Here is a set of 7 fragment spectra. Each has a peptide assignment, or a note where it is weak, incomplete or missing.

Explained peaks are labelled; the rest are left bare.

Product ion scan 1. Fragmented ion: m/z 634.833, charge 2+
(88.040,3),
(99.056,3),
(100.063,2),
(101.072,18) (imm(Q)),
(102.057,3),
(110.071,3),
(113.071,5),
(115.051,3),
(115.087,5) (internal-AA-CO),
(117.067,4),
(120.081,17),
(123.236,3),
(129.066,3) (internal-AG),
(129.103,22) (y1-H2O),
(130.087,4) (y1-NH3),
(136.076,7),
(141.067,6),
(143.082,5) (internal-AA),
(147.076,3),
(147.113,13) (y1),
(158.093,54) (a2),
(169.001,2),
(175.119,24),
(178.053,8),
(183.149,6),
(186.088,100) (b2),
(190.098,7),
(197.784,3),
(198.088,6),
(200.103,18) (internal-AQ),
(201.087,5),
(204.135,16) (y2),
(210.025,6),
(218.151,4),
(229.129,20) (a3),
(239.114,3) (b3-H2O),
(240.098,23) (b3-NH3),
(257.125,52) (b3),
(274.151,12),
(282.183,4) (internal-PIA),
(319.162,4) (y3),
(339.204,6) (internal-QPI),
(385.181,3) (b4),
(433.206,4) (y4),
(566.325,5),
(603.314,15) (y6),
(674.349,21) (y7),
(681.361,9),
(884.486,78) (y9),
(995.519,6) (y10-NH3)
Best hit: NAAQPIAGLNN(deam)GK
Probability: 0.99
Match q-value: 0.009

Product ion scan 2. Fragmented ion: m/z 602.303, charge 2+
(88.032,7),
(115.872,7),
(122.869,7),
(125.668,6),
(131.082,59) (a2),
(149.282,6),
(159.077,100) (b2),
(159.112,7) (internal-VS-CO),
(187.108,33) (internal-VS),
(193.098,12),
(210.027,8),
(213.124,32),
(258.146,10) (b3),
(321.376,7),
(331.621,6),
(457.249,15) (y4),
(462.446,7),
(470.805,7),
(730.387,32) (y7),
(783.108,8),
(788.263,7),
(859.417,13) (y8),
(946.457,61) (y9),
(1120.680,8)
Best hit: SAVSESSVTNSK(+8)
Probability: 0.90
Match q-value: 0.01

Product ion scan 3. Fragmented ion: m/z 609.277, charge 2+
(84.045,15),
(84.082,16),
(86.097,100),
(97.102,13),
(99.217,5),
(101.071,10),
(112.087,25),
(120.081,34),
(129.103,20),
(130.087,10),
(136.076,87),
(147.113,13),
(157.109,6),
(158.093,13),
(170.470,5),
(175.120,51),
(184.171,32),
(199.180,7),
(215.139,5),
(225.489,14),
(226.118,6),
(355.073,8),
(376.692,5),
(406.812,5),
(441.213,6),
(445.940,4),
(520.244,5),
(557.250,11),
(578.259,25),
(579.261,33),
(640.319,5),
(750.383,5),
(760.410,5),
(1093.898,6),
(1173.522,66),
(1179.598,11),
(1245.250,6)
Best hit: not identified

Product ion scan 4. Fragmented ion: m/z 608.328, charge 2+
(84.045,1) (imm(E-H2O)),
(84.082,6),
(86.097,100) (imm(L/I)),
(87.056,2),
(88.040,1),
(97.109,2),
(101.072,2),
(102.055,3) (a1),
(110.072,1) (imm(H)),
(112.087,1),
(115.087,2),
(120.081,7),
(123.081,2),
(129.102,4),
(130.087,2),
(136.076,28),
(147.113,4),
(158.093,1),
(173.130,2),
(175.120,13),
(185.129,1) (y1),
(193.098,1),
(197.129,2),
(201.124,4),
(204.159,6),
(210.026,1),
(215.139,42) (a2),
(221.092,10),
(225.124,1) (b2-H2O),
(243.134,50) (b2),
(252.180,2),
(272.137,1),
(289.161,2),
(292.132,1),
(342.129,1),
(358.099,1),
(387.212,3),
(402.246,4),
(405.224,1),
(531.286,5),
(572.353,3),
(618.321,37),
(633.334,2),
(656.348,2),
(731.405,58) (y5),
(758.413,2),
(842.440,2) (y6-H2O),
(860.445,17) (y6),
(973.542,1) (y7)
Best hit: ELIESK(+8)WHR(+10)
Probability: 0.35

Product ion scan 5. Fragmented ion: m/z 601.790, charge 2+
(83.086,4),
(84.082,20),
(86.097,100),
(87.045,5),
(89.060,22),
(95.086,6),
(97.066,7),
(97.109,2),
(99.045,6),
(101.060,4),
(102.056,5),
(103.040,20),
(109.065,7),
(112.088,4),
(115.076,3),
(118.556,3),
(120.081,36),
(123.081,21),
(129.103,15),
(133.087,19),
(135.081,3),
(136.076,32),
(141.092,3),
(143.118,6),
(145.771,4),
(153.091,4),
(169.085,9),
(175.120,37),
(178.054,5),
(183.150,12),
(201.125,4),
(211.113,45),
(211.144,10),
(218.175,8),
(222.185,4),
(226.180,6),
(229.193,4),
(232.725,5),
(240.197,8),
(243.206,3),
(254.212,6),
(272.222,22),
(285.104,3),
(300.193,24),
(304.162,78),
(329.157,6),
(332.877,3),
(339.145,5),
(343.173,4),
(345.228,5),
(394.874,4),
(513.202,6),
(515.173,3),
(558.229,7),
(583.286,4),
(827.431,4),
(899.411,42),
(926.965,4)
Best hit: unknown

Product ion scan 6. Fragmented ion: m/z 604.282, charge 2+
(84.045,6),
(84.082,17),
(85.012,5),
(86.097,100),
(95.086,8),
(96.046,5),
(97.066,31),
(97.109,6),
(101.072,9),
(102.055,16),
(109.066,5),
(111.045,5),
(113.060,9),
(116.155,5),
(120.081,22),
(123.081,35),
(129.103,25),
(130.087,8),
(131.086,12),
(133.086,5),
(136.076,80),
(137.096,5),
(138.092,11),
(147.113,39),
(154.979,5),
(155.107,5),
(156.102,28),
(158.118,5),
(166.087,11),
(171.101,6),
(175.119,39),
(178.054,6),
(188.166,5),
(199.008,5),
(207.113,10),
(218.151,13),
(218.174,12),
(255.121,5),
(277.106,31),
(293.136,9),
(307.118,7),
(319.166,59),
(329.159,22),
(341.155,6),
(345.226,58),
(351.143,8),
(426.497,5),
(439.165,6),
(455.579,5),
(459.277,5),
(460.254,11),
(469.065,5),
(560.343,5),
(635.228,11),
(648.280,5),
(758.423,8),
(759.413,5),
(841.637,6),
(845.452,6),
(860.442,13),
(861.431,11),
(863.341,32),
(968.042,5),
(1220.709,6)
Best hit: not identified

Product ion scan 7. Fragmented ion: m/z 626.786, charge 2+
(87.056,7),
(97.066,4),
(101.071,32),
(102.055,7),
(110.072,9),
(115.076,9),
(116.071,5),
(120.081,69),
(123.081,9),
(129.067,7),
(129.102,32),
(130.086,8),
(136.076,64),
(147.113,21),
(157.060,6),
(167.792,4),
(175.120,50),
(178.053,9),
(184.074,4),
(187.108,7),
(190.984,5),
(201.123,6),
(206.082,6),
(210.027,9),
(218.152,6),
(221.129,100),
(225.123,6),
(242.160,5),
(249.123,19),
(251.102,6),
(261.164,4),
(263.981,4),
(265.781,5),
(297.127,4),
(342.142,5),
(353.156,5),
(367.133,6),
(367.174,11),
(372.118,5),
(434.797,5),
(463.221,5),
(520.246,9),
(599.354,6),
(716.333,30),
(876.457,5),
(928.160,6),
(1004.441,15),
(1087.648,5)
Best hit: unidentified

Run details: The digestion used trypsin. Note that the instrument was Q Exactive Plus. Peaks come from MaxQuant's processed lists, in which most multiply charged fragments are given as 1+.